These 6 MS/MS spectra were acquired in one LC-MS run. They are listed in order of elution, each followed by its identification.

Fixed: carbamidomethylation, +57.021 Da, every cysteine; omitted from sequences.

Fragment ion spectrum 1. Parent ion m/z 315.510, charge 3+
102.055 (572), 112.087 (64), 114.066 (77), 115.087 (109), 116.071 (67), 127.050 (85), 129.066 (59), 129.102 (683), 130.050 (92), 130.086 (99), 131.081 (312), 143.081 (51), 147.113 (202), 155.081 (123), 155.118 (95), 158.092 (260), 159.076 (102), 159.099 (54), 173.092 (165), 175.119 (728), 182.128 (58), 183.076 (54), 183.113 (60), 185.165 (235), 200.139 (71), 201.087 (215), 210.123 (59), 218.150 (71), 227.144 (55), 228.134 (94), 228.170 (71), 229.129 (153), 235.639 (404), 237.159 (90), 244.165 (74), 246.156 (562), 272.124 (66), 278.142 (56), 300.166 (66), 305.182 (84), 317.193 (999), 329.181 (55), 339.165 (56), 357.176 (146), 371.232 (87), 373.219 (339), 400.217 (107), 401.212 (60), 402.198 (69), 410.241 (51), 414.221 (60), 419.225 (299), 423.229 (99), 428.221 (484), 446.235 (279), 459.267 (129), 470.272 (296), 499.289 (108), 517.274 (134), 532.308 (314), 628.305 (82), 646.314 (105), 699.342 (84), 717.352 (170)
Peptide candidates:
1. VKAEAEAAR	0.99
Marked peaks: y1 (175.119), y2 (246.156), y3 (317.193), y3²⁺ (159.099), y4 (446.235), y5 (517.274), y6 (646.314), y7 (717.352), y8²⁺ (423.229), b2 (228.170), b5 (499.289), y1-NH3 (158.092), y2-NH3 (229.129), y3-NH3 (300.166), y4-H2O (428.221), y6-H2O (628.305), y7-H2O (699.342), y8-H2O²⁺ (414.221), b4-H2O (410.241), internal AA-CO (115.087), internal AA (143.081), internal AE-CO (173.092), internal AE-H2O (183.076), internal KA (200.139), internal AE (201.087), internal AEA (272.124), internal KAE (329.181), internal KAEA (400.217), Imm-E (102.055), Imm-R-NH3 (112.087)

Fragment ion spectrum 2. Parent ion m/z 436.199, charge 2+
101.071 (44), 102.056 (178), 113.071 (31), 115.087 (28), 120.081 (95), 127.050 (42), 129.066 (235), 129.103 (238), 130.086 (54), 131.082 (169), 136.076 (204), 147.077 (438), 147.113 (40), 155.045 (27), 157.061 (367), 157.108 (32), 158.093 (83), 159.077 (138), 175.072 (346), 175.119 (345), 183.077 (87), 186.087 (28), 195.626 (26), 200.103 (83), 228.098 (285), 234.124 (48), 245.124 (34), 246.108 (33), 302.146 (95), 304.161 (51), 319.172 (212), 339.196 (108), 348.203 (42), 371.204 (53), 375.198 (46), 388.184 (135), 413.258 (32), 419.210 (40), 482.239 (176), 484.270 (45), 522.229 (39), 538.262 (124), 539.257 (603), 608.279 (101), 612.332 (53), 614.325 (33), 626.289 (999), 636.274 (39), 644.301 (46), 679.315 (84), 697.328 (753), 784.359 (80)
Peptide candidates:
1. SSASGYGSR	0.99
Marked peaks: y1 (175.119), y3 (319.172), y4 (482.239), y5 (539.257), y6 (626.289), y7 (697.328), y8 (784.359), b2 (175.072), b3 (246.108), y1-H2O (157.108), y1-NH3 (158.093), y2-NH3 (245.124), y3-NH3 (302.146), y5-NH3 (522.229), y6-H2O (608.279), y7-H2O (679.315), b2-H2O (157.061), b3-H2O (228.098), a2 (147.077), internal SA-CO (131.082), internal SA (159.077), Imm-Y (136.076)

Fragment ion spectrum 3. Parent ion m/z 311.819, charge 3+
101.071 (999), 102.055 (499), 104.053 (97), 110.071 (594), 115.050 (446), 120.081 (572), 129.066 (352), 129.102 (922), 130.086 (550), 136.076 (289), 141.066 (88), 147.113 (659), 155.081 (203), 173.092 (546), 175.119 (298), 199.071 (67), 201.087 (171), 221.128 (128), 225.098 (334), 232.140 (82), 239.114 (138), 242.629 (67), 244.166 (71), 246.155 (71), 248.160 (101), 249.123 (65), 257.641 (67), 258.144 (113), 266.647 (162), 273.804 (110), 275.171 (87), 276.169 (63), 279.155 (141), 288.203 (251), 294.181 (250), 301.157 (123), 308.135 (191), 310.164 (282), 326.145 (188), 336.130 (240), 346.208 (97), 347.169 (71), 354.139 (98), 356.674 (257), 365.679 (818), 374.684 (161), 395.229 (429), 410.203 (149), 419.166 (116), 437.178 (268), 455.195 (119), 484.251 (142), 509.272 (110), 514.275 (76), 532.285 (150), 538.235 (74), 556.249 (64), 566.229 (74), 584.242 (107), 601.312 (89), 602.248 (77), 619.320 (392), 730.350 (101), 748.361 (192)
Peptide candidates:
1. GGAESHTFK	0.99
Marked peaks: y1 (147.113), y2 (294.181), y3 (395.229), y4 (532.285), y4²⁺ (266.647), y5 (619.320), y5²⁺ (310.164), y6 (748.361), y6²⁺ (374.684), y7²⁺ (410.203), y7³⁺ (273.804), b2 (115.050), y1-H2O (129.102), y1-NH3 (130.086), y2-H2O (276.169), y4-H2O (514.275), y4-H2O²⁺ (257.641), y5-H2O (601.312), y5-H2O²⁺ (301.157), y6-H2O (730.350), y6-H2O²⁺ (365.679), internal GA-CO (101.071), internal GA (129.066), internal AE-CO (173.092), internal AE (201.087), internal TF-CO (221.128), internal SH (225.098), internal HT (239.114), internal TF (249.123), internal SHT-H2O (308.135), internal SHT (326.145), internal ESH-H2O (336.130), internal ESH (354.139), Imm-E (102.055), Imm-H (110.071), Imm-F (120.081)

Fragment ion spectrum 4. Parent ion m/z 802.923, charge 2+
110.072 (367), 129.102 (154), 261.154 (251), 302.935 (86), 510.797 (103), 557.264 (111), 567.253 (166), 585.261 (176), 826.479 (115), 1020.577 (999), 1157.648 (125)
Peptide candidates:
1. SSTATHPPGPAVQLNK	0.90
Marked peaks: y2 (261.154), y8 (826.479), y10 (1020.577), y10²⁺ (510.797), y11 (1157.648), b6 (585.261), y1-H2O (129.102), b6-H2O (567.253), a6 (557.264), Imm-H (110.072)

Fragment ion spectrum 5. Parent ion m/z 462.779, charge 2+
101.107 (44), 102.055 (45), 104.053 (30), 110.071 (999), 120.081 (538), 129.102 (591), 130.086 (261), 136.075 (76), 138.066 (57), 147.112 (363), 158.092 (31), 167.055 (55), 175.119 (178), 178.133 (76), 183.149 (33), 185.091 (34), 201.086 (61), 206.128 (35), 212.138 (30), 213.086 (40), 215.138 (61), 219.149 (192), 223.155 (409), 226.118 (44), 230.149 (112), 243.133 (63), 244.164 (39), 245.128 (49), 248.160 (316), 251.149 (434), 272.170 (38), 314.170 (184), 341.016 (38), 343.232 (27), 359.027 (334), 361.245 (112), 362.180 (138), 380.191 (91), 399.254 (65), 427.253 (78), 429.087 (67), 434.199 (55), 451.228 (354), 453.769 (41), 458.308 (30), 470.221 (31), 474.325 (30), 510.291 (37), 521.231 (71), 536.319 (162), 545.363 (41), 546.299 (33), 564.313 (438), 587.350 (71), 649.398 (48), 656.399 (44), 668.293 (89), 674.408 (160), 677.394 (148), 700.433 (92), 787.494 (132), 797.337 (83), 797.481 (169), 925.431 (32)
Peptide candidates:
1. HLEAILTK	0.99
Marked peaks: y1 (147.112), y2 (248.160), y3 (361.245), y4 (474.325), y5 (545.363), y6 (674.408), y7 (787.494), b2 (251.149), b3 (380.191), b4 (451.228), b4²⁺ (226.118), b5 (564.313), b6 (677.394), y1-H2O (129.102), y1-NH3 (130.086), y2-H2O (230.149), y3-H2O (343.232), y6-H2O (656.399), b3-H2O (362.180), b5-H2O (546.299), a2 (223.155), a5 (536.319), a6 (649.398), p-H2O²⁺ (453.769), internal EA (201.086), internal LT (215.138), internal LE (243.133), internal LEA (314.170), internal LEAI (427.253), Imm-K (101.107), Imm-E (102.055), Imm-H (110.071)

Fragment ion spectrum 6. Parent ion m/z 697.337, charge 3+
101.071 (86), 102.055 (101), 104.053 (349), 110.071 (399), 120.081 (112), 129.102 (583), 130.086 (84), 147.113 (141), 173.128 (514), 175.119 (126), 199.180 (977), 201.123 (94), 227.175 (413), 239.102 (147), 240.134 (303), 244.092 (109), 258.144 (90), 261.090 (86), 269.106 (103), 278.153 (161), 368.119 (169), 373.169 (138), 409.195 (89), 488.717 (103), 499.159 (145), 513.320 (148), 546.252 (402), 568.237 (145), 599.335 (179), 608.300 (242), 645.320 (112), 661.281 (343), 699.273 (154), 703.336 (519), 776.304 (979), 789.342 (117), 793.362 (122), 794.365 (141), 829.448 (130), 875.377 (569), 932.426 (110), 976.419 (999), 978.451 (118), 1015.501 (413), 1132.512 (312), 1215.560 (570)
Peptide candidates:
1. IIEKDVMEGVTVDDHMMK	0.99
Marked peaks: y1 (147.113), y2 (278.153), y3 (409.195), y4 (546.252), y5 (661.281), y6 (776.304), y7 (875.377), y8 (976.419), y8²⁺ (488.717), y10 (1132.512), y16²⁺ (932.426), b2 (227.175), b5 (599.335), b7 (829.448), b9 (1015.501), y1-H2O (129.102), y1-NH3 (130.086), a2 (199.180), internal VT-CO (173.128), internal VT (201.123), internal EK-H2O (240.134), internal EK (258.144), internal ME (261.090), internal HM (269.106), internal DDH (368.119), internal EKD (373.169), internal DDHM (499.159), Imm-E (102.055), Imm-M (104.053), Imm-H (110.071)

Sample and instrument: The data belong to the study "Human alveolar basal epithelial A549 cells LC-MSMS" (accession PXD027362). The sample under study is from Homo sapiens. The study identifies proteins that interact with endogenous vimentin in A549 human alveolar basal epithelial cells. Cell lysates were immunoprecipitated with an anti-vimentin antibody on Protein G beads, and the bound proteins were identified by LC-MS/MS. Recorded for this sample: strain: A549; material: cell lysate. The protease used was trypsin. Instrument: Q Exactive HF (fragmentation by HCD).